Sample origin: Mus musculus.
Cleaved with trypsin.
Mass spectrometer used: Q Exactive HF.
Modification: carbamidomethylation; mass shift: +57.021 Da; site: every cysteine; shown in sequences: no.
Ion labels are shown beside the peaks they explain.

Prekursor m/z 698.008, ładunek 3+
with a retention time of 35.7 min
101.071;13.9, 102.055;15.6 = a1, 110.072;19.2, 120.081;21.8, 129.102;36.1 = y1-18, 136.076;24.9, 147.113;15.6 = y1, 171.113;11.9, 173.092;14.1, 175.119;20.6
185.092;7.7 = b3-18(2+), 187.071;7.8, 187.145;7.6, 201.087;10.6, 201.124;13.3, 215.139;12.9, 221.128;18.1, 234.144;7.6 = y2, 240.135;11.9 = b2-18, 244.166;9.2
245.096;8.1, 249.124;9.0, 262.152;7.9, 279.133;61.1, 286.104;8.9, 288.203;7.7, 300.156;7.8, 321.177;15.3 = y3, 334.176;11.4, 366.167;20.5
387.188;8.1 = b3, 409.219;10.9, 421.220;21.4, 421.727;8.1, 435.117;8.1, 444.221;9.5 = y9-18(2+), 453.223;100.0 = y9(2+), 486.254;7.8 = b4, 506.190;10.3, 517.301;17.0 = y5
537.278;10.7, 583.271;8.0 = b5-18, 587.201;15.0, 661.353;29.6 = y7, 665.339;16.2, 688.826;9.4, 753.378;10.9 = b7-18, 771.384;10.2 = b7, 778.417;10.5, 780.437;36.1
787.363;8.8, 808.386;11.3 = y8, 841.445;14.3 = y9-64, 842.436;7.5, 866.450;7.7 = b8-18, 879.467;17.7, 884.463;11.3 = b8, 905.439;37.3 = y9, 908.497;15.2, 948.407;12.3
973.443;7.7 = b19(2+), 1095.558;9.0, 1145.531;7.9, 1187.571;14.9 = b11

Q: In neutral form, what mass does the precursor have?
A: The calculation (m/z − 1.00728) × 3 returns 2091.002 Da.

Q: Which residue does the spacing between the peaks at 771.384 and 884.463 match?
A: The observed gap, 113.079, agrees with the residue mass of leucine or isoleucine (L/I), 113.084.

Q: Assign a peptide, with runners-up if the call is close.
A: EKEVDGLLTSDPM(+15.99)GSPVSSK
Match confidence: 0.99
Looks chimeric with: LGESQTLQQFSR [z=2] - b2 171.113, y1 175.119, y2 262.152, b3 300.156, y3 409.219, y4 537.278, y5 665.339, y6 778.417, y7 879.467